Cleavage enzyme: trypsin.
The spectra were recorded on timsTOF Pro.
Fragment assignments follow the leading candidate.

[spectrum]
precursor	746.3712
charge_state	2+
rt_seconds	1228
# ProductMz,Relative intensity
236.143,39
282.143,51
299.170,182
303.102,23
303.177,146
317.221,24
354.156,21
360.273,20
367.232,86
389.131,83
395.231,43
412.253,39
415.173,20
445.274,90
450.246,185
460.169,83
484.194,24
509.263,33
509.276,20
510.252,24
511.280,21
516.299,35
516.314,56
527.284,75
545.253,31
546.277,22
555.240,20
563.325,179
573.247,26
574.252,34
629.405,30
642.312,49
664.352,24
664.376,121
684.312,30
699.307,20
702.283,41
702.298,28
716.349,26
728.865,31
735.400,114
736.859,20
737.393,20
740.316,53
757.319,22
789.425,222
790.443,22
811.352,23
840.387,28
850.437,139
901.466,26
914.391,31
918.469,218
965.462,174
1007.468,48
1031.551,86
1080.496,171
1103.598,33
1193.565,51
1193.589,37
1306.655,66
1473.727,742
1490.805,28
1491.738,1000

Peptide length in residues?
Peptide length = 14 residues.

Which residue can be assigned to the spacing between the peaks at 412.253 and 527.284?
The gap is 115.031, which matches aspartate (D), residue mass 115.027.

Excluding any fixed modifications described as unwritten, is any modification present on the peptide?
The answer is no.

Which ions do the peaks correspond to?
p (1491.738), y4 (450.246), b3 (299.170), y5 (563.325), y9 (965.462), y10 (1080.496), y3 (303.177), y8 (850.437), y6 (664.376), b5 (527.284), y12 (1306.655), b7-NH3 (740.316), b3-NH3 (282.143), b6 (642.312), b4-NH3 (395.231), b4 (412.253), y11 (1193.589), b5-NH3 (510.252), b8-NH3 (811.352), b5-H2O (509.276)

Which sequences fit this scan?
QGLLDDDATLFAGR (99%)
Apparently also in the isolation window: SADDALEC(+57.02)IAQAVK, 2+, precursor 745.86. Ions: b4 (389.131), y4 (445.274), b5 (460.169), y5 (516.314), b6 (573.247), y7 (789.425), y8 (918.469), y9 (1031.551)